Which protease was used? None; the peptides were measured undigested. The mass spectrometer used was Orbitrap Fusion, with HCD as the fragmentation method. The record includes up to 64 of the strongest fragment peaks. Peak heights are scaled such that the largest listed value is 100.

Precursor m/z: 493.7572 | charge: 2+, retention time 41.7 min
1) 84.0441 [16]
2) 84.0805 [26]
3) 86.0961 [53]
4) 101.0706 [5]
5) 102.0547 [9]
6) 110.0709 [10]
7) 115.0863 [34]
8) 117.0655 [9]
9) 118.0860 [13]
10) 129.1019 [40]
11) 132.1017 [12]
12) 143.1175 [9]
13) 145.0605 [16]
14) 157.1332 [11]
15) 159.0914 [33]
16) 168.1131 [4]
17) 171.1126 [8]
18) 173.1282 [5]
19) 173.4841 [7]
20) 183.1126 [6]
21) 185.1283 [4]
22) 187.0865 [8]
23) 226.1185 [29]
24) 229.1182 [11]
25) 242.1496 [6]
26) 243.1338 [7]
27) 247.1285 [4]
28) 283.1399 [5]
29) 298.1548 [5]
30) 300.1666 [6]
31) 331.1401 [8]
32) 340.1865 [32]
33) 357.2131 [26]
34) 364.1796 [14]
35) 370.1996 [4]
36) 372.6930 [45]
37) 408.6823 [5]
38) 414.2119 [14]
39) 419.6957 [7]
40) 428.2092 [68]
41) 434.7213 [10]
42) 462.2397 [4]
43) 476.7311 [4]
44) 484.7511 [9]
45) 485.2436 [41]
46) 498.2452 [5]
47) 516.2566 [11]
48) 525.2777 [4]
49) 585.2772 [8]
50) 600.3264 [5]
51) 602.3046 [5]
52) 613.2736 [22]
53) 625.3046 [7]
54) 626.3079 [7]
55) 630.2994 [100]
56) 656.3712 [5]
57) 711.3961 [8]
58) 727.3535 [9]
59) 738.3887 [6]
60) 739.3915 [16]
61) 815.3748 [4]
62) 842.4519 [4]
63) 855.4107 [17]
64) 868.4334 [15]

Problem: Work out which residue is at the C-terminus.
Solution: Leucine or isoleucine [L/I].

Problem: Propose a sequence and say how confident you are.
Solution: SGWKGNPQL [secure, 99%]

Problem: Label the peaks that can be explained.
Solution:
84.04: imm(Q-NH3)
84.08: imm(K-NH3)
86.10: imm(L/I)
101.07: imm(Q)
117.07: a2
132.10: y1
145.06: b2
159.09: imm(W)
226.12: internal PQ
242.15: y2-H2O
243.13: y2-NH3
300.17: internal KGN
331.14: b3
340.19: y3-NH3
357.21: y3
364.18: b7++
419.70: b8-NH3++
428.21: b8++
484.75: p-H2O++
485.24: p-NH3++
498.25: b5-H2O
516.26: b5
602.30: a6
613.27: b6-NH3
630.30: b6
656.37: y6
727.35: b7
842.45: y7
855.41: b8

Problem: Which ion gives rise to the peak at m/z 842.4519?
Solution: Assignment for m/z 842.4519: y7, i.e. the last 7 residues (WKGNPQL), charge 1+.

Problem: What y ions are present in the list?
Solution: y1, y3, y6 and y7.

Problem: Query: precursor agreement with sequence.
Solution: The error is +1.7 ppm relative to the theoretical m/z of 493.7563.